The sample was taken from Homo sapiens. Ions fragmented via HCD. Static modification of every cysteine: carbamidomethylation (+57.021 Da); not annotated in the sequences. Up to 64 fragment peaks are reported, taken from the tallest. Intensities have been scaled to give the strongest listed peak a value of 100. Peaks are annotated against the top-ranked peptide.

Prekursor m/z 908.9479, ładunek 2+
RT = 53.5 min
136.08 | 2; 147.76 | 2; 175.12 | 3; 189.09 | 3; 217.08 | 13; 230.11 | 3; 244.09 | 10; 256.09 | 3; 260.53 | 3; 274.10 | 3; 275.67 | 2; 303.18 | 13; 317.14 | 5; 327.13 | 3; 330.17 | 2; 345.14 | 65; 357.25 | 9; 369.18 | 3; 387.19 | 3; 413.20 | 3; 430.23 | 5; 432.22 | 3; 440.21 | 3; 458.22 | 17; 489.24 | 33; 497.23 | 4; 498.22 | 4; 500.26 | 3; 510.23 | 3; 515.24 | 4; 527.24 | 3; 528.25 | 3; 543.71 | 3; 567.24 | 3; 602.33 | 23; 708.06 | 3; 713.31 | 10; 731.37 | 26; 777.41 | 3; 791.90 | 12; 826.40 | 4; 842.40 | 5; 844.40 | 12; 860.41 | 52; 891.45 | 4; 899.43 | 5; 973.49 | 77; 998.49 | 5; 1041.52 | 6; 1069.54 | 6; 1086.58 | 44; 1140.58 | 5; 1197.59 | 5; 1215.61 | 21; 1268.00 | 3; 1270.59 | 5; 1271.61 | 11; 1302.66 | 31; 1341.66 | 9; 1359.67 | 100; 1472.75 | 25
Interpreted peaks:
1359.67 → y12
973.49 → y8
345.14 → b3
860.41 → y7
1086.58 → y9
489.24 → y4
1302.66 → y11
731.37 → y6
1472.75 → y13
602.33 → y5
1215.61 → y10
458.22 → b4
217.08 → b2
303.18 → y2
791.90 → y14-H2O²⁺
844.40 → b8
713.31 → b7-H2O
244.09 → internal DQ
1341.66 → y12-H2O
317.14 → a3
430.23 → a4
842.40 → y7-H2O
515.24 → b5
498.22 → b5-NH3
826.40 → b8-H2O
497.23 → b5-H2O
440.21 → b4-H2O
387.19 → internal IGSE
432.22 → y3
175.12 → y1
189.09 → a2
327.13 → b3-H2O
Putative IDs:
1) TDQIGSEIIEELGEQR (0.99)
Modified residues: none
Chemical formula: C75H125N21O31
Explained intensity: 85%
Protein: Vesicle transport through interaction with t-SNAREs homolog 1B (VTI1B, Q9UEU0)
Location: 156-171
Protein's organism: Homo sapiens
Residues whose order the peaks leave open: T1-D2